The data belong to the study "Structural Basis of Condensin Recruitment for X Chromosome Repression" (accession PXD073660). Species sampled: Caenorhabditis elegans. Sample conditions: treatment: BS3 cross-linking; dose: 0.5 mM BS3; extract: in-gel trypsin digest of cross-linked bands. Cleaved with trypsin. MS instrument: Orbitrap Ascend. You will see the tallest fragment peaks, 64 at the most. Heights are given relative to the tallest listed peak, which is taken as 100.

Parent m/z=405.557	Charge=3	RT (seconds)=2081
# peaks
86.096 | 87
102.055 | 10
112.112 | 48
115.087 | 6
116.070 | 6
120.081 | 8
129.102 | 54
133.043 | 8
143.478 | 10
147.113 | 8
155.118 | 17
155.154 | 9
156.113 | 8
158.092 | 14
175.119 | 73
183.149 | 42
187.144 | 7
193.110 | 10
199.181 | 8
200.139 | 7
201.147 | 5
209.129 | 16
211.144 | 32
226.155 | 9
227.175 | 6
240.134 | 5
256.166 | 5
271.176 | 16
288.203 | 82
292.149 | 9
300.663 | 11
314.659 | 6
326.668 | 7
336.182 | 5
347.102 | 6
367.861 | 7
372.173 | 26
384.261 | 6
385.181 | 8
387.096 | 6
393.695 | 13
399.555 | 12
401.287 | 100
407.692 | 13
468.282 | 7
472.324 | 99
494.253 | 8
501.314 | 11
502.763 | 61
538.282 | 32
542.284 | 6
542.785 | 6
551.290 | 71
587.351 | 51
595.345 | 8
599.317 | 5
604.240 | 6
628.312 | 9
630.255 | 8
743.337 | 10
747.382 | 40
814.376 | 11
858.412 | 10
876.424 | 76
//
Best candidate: [Delta:H(2)C(2)]-IAKEC[Carbamidomethyl]DALIR
Certainty: 85%
Other candidates: none close
Taxon: Caenorhabditis elegans
Fragment assignments: y(1)+ at 175.119, y(2)+ at 288.203, y(3)+ at 401.287, y(3)++ at 201.147, y(4)+ at 472.324, y(5)+ at 587.351, y(6)+ at 747.382, y(7)+ at 876.424, y(8)++ at 502.763, y(9)++ at 538.282, b(2)+ at 211.144, b(4)+ at 468.282, b(5)+ at 628.312, b(5)++ at 314.659, b(6)+ at 743.337, b(6)++ at 372.173, b(7)+ at 814.376, b(7)++ at 407.692, y(1)-NH3+ at 158.092, y(2)-NH3+ at 271.176, y(3)-NH3+ at 384.261, y(7)-H2O+ at 858.412, y(8)-NH3++ at 494.253, a(1)+ at 112.112, a(2)+ at 183.149, prec-H2O+++ at 399.555, internal-LI-CO at 199.181, internal-AK at 200.139, internal-LI at 227.175, internal-C[Carbamidomethyl]DA at 347.102, immonium L/I at 86.096, immonium E at 102.055, immonium C(cam) at 133.043